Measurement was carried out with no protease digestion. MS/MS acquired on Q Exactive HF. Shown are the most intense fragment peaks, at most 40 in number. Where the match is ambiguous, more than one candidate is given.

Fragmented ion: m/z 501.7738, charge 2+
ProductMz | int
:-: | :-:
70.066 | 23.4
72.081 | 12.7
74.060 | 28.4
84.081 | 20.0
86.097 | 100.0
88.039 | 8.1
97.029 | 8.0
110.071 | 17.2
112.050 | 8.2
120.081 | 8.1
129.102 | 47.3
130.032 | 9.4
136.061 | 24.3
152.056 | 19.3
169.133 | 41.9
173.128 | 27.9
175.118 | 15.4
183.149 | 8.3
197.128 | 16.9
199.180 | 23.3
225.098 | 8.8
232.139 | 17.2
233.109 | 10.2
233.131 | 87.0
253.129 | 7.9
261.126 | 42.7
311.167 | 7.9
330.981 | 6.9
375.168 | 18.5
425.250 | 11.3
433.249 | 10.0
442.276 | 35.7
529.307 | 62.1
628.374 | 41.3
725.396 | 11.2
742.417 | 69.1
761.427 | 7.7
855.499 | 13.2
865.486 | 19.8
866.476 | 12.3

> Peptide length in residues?
Length: 9 residues.

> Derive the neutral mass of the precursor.
The expression (m/z − 1.00728) × 2 evaluates to 1001.533 Da.

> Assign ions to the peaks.
175.118: y1
232.139: y2
442.276: y4
529.307: y5
628.374: y6
742.417: y7
855.499: y8
261.126: b2
375.168: b3
425.250: y4-NH3
725.396: y7-NH3
197.128: b2-CH4SO
311.167: b3-CH4SO
233.131: a2
70.066: imm. P
72.081: imm. V
86.097: imm. L/I

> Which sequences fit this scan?
1) M[Oxidation]LNVSPIGR, very high, 99%

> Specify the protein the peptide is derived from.
Phosphomannomutase 2 (PMM2, O15305), residues 126 to 134.

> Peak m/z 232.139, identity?
m/z 232.139 is y2: the last 2 residues (GR), charge 1+.

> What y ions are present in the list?
y1, y2, y4, y5, y6, y7 and y8.